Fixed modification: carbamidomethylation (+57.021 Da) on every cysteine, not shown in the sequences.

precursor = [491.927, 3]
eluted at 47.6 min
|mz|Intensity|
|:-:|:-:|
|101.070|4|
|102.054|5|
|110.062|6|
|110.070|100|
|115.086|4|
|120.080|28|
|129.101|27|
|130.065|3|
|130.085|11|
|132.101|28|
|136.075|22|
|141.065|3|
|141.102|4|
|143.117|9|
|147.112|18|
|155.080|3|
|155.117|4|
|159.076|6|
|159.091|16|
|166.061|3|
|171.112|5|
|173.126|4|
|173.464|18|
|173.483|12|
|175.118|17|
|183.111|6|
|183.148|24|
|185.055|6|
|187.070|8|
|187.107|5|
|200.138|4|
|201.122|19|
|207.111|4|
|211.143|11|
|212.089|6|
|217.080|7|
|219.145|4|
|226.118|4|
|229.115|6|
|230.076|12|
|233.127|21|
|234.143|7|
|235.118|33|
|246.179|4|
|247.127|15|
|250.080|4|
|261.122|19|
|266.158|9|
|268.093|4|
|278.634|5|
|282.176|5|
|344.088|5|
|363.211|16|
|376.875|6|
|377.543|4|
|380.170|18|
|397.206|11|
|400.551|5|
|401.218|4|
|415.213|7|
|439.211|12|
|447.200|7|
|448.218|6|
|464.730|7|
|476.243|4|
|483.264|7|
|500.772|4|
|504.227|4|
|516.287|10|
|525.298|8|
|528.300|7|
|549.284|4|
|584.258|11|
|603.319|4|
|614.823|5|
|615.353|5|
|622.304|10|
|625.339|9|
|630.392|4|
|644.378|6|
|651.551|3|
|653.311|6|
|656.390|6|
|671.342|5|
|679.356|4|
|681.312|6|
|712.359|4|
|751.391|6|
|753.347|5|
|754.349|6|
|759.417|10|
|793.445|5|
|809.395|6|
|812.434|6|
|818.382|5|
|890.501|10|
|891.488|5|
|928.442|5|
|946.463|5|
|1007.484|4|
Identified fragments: [(110.070, "H immonium"), (132.101, "y1"), (136.075, "Y immonium"), (159.091, "W immonium"), (229.115, "y2-H2O"), (235.118, "b2"), (247.127, "y2"), (363.211, "PHK internal"), (380.170, "b3-H2O"), (397.206, "PIAD internal"), (447.200, "PYW internal"), (464.730, "b7-H2O++"), (528.300, "y5"), (584.258, "b4"), (653.311, "a5"), (656.390, "y6"), (681.312, "b5"), (793.445, "y7"), (890.501, "y8"), (928.442, "b7-H2O"), (946.463, "b7")]
Proposed peptide: HPYWPHKPIADL [0.99]
Modifications: none | Formula: C72H100N18O16 | Monoisotopic mass: 1472.7565 Da | Explained intensity: 36% | Bonds covered: 7 of 11 | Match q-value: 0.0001 | Protein: ATP synthase subunit mitochondrial-like protein (ROHU_020031, A0A498LBS5) | Position in protein: 185-196 | Protein's organism: Labeo rohita | Precursor neutral mass: 1472.759 Da | Stretches of unproven order: H1-P2, Y3-W4, P8-A10

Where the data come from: The sample is from Labeo rohita. Recorded for this sample: material: intestine tissue; treatment: vehicle (PBS injection); time: 48 hours post infection. The sample was digested using trypsin. Data were collected with HCD fragmentation on Orbitrap Fusion.